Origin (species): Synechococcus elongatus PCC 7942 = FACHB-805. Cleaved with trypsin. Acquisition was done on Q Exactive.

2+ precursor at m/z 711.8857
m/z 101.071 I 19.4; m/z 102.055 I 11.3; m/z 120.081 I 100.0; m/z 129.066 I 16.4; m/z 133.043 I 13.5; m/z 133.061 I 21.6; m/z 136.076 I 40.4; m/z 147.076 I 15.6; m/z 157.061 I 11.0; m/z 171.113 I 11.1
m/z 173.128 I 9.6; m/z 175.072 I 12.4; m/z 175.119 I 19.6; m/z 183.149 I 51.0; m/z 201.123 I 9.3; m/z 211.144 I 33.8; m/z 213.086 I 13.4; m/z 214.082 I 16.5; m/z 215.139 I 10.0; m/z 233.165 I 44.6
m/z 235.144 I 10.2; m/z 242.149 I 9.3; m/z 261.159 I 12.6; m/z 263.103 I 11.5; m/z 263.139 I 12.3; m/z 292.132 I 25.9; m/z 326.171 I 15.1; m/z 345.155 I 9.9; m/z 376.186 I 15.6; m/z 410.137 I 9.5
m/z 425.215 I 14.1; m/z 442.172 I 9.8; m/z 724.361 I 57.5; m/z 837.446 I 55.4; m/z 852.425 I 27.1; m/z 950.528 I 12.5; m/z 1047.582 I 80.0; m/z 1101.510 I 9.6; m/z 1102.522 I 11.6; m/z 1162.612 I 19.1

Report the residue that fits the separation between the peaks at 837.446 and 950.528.
The gap equals 113.082 and corresponds to leucine or isoleucine (L/I), which has a residue mass of 113.084.

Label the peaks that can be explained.
  175.119 y1 +R
  425.215 y3 +SY
  724.361 y6 +GLE
  837.446 y7 +L
  950.528 y8 +I
  1047.582 y9 +P
  1162.612 y10 +D
  261.159 b2 +IF
  376.186 b3 +D
  233.165 a2
  171.113 int. LG
  183.149 int. PI-CO
  211.144 int. PI
  213.086 int. DP
  263.103 int. FD
  326.171 int. DPI
  102.055 E immonium
  120.081 F immonium
  136.076 Y immonium

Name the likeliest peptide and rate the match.
IFDPILGLESYR (confidence 0.99)

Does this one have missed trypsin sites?
None present.

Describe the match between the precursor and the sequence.
The m/z calculates to 711.8850, so the error is +1.0 ppm.

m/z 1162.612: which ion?
It is y10 at m/z 1162.612: the last 10 residues (DPILGLESYR), charge 1+.

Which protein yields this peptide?
Nuclease SbcCD subunit C (Synpcc7942_2009, Q31LN0), residues 161 to 172; number of other genes with the same peptide: 1.